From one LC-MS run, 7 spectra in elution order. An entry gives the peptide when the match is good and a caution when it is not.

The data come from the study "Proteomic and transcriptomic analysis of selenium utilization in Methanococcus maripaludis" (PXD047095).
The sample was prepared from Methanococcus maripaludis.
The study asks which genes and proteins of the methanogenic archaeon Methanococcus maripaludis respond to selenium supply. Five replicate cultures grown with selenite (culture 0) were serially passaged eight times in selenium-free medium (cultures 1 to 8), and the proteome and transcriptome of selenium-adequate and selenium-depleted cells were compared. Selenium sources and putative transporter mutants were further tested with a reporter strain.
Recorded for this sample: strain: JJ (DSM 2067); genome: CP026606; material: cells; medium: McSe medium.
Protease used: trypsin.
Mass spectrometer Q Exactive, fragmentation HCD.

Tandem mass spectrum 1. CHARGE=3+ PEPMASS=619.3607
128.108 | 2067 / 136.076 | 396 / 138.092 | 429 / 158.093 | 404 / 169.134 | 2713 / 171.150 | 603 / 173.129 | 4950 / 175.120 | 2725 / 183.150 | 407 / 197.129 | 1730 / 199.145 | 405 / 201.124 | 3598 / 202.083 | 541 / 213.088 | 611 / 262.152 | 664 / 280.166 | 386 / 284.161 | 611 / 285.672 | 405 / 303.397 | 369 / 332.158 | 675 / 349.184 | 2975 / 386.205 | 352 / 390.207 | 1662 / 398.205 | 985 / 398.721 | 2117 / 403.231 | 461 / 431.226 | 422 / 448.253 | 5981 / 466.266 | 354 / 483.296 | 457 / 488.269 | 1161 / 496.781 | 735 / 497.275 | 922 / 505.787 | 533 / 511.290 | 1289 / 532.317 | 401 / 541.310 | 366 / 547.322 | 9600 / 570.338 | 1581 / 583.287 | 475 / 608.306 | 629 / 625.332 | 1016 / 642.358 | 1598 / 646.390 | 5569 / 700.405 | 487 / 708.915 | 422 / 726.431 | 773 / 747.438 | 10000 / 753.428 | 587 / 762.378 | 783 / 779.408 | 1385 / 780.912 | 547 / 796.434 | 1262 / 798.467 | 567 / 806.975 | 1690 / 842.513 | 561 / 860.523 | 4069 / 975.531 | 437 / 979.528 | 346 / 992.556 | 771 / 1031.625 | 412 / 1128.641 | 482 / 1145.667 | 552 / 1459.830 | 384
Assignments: 175.12 -> y1, 262.15 -> y2, 349.18 -> y3, 448.25 -> y4, 547.32 -> y5, 646.39 -> y6, 747.44 -> y7, 860.52 -> y8, 1031.63 -> y9, 1145.67 -> y10, 1459.83 -> y13, 201.12 -> b2, 158.09 -> y1-17, 332.16 -> y3-17, 431.23 -> y4-17, 842.51 -> y8-18, 1128.64 -> y10-17, 280.17 -> b3-18, 466.27 -> b5-18, 979.53 -> b9-17, 173.13 -> a2, 169.13 -> internal PV-28, 171.15 -> internal VV-28, 197.13 -> internal PV, 199.15 -> internal VV, 202.08 -> internal SN, 284.16 -> internal PVS, 398.21 -> internal PVSN, 511.29 -> internal PVSNL, 625.33 -> internal PVSNLN
Suggested sequence: VTPVSNLNK[Carbamyl]LTVVVSSR [90%]
Monoisotopic mass: 1855.0527 Da | Precursor mass error: +4.1 ppm

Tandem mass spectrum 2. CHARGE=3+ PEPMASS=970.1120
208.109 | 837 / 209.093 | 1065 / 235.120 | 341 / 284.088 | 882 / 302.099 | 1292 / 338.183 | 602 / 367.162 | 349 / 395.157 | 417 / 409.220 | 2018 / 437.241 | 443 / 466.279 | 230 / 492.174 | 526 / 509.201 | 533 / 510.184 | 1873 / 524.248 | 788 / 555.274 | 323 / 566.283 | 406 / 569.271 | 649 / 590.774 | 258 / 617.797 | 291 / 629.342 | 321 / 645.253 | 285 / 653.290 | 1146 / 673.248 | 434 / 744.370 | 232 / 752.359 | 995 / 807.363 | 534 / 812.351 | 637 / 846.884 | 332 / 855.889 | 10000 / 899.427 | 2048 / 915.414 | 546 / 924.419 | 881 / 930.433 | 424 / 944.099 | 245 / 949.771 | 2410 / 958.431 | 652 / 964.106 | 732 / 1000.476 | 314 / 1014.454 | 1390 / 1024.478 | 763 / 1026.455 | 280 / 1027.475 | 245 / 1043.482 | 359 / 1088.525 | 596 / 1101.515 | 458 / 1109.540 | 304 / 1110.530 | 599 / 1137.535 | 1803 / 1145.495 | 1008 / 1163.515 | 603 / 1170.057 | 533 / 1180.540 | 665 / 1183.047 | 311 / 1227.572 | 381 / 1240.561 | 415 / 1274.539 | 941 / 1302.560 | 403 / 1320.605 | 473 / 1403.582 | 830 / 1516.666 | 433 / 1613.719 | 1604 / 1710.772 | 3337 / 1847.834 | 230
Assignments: nothing assigned
Suggested sequence: no confident match

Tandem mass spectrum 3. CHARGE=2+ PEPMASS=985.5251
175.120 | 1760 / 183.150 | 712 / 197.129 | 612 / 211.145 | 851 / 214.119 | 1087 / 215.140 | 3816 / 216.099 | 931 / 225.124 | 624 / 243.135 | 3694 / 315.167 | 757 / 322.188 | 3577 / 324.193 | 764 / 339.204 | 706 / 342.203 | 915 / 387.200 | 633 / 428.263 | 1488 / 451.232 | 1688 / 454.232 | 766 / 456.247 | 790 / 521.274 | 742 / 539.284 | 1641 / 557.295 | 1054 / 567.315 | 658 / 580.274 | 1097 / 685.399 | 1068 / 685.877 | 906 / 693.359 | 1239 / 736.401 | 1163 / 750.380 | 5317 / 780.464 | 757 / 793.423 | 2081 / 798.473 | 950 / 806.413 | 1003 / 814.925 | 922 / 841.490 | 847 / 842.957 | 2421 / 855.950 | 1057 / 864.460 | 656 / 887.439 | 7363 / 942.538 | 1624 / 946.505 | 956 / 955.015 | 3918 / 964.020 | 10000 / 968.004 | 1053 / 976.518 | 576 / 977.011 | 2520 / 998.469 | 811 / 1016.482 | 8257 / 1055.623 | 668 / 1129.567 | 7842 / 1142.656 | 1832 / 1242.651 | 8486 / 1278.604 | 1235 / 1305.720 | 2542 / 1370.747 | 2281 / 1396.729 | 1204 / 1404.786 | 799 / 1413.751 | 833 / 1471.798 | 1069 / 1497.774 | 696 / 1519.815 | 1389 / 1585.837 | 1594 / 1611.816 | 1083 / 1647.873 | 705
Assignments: 175.12 -> y1, 322.19 -> y2, 451.23 -> y3, 580.27 -> y4, 693.36 -> y5, 750.38 -> y6, 887.44 -> y7, 1016.48 -> y8, 1129.57 -> y9, 1242.65 -> y10, 1413.75 -> y11, 814.93 -> y13^2, 864.46 -> y14^2, 243.14 -> b2, 342.20 -> b3, 456.25 -> b4, 557.30 -> b5, 1519.82 -> b13, 998.47 -> y8-18, 1396.73 -> y11-17, 1497.77 -> y12-17, 1611.82 -> y13-17, 806.41 -> y13-17^2, 855.95 -> y14-17^2, 225.12 -> b2-18, 324.19 -> b3-18, 539.28 -> b5-18, 215.14 -> a2, 976.52 -> precursor-18^2, 977.01 -> precursor-17^2, 214.12 -> internal VN, 216.10 -> internal NT, 315.17 -> internal VNT, 387.20 -> internal NTK[Carbamyl]
Suggested sequence: EIVNTK[Carbamyl]LIEHGLEEFR [90%]
Monoisotopic mass: 1969.0269 Da | Precursor mass error: +4.4 ppm

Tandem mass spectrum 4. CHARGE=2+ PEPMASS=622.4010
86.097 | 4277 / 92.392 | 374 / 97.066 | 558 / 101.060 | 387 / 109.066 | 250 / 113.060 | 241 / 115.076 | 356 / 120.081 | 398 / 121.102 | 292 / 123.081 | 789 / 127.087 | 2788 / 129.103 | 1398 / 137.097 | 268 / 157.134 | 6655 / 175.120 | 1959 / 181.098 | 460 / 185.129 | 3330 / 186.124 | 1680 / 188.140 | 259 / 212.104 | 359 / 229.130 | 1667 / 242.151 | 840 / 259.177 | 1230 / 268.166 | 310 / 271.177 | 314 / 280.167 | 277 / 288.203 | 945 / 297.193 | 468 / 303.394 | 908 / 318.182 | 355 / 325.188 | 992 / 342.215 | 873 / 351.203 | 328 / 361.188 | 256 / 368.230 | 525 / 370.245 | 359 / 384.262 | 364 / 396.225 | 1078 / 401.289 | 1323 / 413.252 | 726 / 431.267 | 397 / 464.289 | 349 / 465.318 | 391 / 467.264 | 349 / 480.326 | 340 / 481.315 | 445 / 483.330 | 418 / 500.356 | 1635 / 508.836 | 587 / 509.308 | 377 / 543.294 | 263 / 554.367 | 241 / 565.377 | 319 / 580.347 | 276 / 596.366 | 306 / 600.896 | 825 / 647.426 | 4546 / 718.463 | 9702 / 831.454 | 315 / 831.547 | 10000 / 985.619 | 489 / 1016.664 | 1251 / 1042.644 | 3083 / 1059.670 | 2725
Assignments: 175.12 -> y1, 288.20 -> y2, 401.29 -> y3, 500.36 -> y4, 647.43 -> y5, 718.46 -> y6, 831.55 -> y7, 1059.67 -> y9, 185.13 -> b2, 242.15 -> b3, 413.25 -> b4, 271.18 -> y2-17, 384.26 -> y3-17, 483.33 -> y4-17, 985.62 -> y8-17, 1042.64 -> y9-17, 396.23 -> b4-17, 509.31 -> b5-17, 580.35 -> b6-17, 157.13 -> a2, 229.13 -> internal GK[Carbamyl], 318.18 -> internal AFV, 342.22 -> internal LGK[Carbamyl], 431.27 -> internal LAFV, 86.10 -> immonium L/I, 120.08 -> immonium F
Suggested sequence: ALGK[Carbamyl]LAFVILR [90%]
Monoisotopic mass: 1242.7812 Da | Precursor mass error: +5.0 ppm | Protein: Aspartate--tRNA(Asp/Asn) ligase (aspS, Q6LWU0) | Species: Methanococcus maripaludis

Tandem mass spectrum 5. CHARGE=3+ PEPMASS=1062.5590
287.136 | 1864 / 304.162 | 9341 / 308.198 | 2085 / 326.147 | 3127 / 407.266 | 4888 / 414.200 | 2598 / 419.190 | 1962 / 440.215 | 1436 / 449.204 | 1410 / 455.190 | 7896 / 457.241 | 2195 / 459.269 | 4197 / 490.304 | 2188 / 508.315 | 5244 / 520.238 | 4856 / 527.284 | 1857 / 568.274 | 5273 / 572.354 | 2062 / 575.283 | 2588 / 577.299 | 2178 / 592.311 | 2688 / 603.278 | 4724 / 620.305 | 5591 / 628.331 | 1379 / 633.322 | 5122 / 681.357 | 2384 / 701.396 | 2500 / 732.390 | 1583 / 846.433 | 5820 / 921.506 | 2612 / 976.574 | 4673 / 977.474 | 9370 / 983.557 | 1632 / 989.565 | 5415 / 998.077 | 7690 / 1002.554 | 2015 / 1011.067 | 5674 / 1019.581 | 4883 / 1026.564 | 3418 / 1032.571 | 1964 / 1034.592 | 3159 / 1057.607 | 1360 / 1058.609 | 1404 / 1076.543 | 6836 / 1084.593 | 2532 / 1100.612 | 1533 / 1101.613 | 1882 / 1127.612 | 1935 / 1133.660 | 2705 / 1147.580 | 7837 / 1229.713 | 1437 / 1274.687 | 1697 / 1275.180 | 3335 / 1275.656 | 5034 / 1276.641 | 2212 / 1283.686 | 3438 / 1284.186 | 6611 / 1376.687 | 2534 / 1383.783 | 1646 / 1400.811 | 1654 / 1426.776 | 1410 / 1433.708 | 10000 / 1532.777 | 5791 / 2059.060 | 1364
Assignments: 304.16 -> y2, 419.19 -> y3, 520.24 -> y4, 633.32 -> y5, 732.39 -> y6, 846.43 -> y7, 977.47 -> y8, 1076.54 -> y9, 1147.58 -> y10, 1376.69 -> y12, 1433.71 -> y13, 1532.78 -> y14, 2059.06 -> y19, 1283.69 -> y24^2, 287.14 -> b2, 457.24 -> b4, 620.31 -> b5, 1026.56 -> b9, 1127.61 -> b10, 1274.69 -> y24-18^2, 1275.18 -> y24-17^2, 440.22 -> b4-17, 603.28 -> b5-17, 592.31 -> a5, 308.20 -> internal PPL, 407.27 -> internal PPLV, 414.20 -> internal PTSQ, 449.20 -> internal DLGY, 508.32 -> internal PPLVT, 527.28 -> internal PTSQI, 1284.19 -> y24^2 M+1
Suggested sequence: K[Carbamyl]DLGYPPLVTPTSQIVGTQAVMNVLTDER [85%]
Monoisotopic mass: 3184.6438 Da | Precursor mass error: +3.6 ppm

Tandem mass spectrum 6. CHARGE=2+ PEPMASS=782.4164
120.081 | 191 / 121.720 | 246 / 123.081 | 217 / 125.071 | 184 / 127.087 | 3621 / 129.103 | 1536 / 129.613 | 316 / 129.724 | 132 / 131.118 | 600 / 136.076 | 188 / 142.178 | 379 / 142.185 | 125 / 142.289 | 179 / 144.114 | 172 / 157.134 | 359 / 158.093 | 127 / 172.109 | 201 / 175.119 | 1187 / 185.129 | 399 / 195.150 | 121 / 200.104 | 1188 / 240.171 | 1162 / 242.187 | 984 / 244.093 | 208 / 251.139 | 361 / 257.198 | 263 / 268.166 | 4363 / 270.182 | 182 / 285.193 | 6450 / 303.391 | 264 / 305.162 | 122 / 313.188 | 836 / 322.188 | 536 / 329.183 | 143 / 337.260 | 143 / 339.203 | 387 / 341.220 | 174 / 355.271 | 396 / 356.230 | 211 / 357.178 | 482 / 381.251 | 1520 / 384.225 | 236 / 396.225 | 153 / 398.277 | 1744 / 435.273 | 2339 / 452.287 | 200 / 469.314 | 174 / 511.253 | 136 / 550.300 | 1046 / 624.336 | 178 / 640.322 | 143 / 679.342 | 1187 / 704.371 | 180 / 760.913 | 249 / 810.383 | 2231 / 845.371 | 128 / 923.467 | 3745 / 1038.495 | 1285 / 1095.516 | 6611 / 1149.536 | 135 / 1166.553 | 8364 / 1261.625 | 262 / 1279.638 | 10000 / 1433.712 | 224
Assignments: 175.12 -> y1, 322.19 -> y2, 435.27 -> y3, 550.30 -> y4, 679.34 -> y5, 810.38 -> y6, 923.47 -> y7, 1038.50 -> y8, 1095.52 -> y9, 1166.55 -> y10, 1279.64 -> y11, 640.32 -> y11^2, 285.19 -> b2, 398.28 -> b3, 469.31 -> b4, 158.09 -> y1-17, 305.16 -> y2-17, 1149.54 -> y10-17, 1261.63 -> y11-18, 1433.71 -> y12-17, 268.17 -> b2-17, 381.25 -> b3-17, 452.29 -> b4-17, 624.34 -> b6-17, 257.20 -> a2, 157.13 -> internal LA-28, 185.13 -> internal LA, 244.09 -> internal AGD, 356.23 -> internal K[Carbamyl]LA, 357.18 -> internal LAGD, 120.08 -> immonium F
Suggested sequence: LK[Carbamyl]LAGDLMEDLFR [90%]
Monoisotopic mass: 1562.8127 Da | Precursor mass error: +3.6 ppm

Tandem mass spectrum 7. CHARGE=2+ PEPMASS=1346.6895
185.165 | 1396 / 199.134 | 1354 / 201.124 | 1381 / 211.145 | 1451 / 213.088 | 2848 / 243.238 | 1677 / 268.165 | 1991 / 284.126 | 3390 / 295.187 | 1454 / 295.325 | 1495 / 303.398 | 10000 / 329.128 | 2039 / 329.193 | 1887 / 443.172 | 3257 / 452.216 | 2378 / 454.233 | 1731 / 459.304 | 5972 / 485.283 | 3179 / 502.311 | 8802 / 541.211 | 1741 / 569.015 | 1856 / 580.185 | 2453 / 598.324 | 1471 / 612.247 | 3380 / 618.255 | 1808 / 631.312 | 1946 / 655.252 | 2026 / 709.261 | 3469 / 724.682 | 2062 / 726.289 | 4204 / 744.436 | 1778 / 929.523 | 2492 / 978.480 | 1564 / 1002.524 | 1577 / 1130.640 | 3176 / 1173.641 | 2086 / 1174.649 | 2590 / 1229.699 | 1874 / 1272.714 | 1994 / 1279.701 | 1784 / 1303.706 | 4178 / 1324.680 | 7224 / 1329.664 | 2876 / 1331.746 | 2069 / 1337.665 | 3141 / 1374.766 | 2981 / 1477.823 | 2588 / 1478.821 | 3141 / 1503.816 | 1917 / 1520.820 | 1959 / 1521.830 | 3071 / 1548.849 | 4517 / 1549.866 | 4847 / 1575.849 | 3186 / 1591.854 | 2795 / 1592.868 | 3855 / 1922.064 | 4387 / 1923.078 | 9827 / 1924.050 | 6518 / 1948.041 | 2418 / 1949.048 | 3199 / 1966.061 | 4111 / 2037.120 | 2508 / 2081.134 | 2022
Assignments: 1174.65 -> y11, 1374.77 -> y13, 1521.83 -> y14, 1592.87 -> y15, 1966.06 -> y18, 284.13 -> b3, 452.22 -> b5, 612.25 -> b6, 726.29 -> b7, 1503.82 -> y14-18, 1575.85 -> y15-17, 1948.04 -> y18-18, 1949.05 -> y18-17, 709.26 -> b7-17, 1337.67 -> precursor-17^2, 329.13 -> internal PAC[Carbamidomethyl], 443.17 -> internal PAC[Carbamidomethyl]N, 541.21 -> internal PDPAC[Carbamidomethyl], 655.25 -> internal PDPAC[Carbamidomethyl]N
Suggested sequence: APDPAC[Carbamidomethyl]NPYLAFTVM[Oxidation]LAAGLDGVRR via the M+1 peak [85%]
Monoisotopic mass: 2690.3309 Da | Protein: Glutamine synthetase (HNP90_000033, A0A7J9PD52) | Species: Methanococcus maripaludis